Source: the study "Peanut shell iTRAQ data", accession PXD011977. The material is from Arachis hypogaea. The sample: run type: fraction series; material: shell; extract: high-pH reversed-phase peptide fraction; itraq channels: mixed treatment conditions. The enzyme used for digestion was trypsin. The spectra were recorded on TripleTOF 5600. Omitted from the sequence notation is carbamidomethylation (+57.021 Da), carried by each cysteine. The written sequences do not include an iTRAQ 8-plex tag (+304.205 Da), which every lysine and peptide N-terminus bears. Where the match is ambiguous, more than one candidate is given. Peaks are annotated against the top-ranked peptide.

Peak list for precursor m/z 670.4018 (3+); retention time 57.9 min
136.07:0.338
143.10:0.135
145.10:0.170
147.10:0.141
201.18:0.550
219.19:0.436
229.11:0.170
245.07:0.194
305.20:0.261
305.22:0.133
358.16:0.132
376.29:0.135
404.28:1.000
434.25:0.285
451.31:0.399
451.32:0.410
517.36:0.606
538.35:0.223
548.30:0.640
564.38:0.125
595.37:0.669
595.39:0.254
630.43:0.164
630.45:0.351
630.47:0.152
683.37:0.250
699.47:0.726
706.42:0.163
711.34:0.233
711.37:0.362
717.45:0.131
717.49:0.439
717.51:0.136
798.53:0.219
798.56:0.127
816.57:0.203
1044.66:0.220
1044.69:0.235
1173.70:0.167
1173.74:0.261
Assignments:
451.32 → y1 +K
538.35 → y2 +S
595.37 → y3 +G
404.28 → b1 +V
517.36 → b2 +L
630.45 → b3 +L
717.49 → b4 +S
1044.66 → b7 +VLD
1173.70 → b8 +E
706.42 → y4-17
699.47 → b4-18
798.53 → b5-18
376.29 → a1
245.07 → int. DE
358.16 → int. LDE
Top candidate: VLLSVLDELQGSK - very strong, 99%
Mods: only the fixed ones
Molecular formula: C76[13C]14H157N21[15N]2O27
Mass error: -9.6 ppm
Share of listed intensity explained: 47%
Backbone bonds with an ion: 9 of 12
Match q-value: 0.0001